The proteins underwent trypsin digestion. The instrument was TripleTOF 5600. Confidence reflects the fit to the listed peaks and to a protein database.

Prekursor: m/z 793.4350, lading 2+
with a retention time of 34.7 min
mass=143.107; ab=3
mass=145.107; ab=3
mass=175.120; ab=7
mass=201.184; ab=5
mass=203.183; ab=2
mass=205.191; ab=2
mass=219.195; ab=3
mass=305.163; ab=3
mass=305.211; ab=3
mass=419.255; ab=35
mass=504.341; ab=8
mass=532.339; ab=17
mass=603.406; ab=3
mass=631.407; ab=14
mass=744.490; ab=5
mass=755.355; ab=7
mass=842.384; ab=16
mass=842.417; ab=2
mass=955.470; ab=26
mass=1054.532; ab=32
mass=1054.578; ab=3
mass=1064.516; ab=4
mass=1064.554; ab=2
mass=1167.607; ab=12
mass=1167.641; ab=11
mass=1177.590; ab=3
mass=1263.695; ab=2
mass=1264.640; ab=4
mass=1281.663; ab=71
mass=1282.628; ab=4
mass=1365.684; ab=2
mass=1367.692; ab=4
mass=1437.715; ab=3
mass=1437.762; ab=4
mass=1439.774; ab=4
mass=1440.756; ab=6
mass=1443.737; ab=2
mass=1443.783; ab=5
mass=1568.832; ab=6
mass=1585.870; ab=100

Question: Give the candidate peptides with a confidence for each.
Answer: (+304.21)-NIVLSGGSTMFR - 99%

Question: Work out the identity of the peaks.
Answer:
175.120: y1
305.163: y2-17
305.211: intact tag
419.255: b1
504.341: a2
532.339: b2
603.406: a3
631.407: b3
744.490: b4
755.355: y7
842.384: y8
955.470: y9
1054.532: y10
1167.607: y11
1585.870: prec

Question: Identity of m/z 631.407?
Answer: The peak at m/z 631.407 is the ion b3, which here means the first 3 residues (NIV), charge 1+.

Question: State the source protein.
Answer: Actin related protein 3 (ACTR3, A0ABI7YX96), residues 488 to 499.